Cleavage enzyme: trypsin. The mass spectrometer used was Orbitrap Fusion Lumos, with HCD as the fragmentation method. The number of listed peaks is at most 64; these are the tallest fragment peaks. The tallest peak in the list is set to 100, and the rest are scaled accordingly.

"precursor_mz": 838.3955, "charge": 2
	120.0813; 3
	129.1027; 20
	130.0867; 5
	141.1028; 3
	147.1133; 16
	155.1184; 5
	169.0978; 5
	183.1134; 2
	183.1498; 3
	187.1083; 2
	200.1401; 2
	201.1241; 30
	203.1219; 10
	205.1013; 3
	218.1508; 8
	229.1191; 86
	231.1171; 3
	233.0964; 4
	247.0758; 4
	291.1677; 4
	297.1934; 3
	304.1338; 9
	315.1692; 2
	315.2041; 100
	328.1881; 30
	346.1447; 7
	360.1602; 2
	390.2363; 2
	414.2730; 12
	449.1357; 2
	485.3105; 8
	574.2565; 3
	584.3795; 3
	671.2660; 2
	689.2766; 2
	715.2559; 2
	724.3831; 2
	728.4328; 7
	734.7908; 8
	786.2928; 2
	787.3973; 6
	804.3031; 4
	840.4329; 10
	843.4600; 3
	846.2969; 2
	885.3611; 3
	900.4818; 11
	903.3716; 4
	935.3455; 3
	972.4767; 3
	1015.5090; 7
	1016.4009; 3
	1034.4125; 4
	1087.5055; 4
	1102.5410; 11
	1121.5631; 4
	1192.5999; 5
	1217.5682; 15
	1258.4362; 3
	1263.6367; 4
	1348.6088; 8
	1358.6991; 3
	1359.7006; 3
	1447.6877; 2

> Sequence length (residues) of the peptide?
17 amino acid residues.

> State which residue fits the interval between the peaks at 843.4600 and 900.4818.
The gap amounts to 57.0218; the matching residue is glycine (G) at residue mass 57.0215.

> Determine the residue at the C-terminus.
K, that is, lysine.

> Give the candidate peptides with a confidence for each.
VEVMDSDGDGSVAVPAK
Conf.: confident

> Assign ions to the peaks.
y1-H2O = 129.10, y1-NH3 = 130.09, int PA-CO = 141.10, y1 = 147.11, int PA = 169.10, int SV = 187.11, y2-H2O = 200.14, a2 = 201.12, int VM-CO = 203.12, y2 = 218.15, b2 = 229.12, int VM = 231.12, int MD = 247.08, y3-H2O = 297.19, int GSVA = 315.17, y3 = 315.20, b3 = 328.19, int VMD = 346.14, int EVM = 360.16, y4 = 414.27, int MDSD = 449.14, y5 = 485.31, b5 = 574.26, y6 = 584.38, y8 = 728.43, y9 = 843.46, y10 = 900.48, y11 = 1015.51, y12 = 1102.54, y13 = 1217.57, y14 = 1348.61, y15 = 1447.69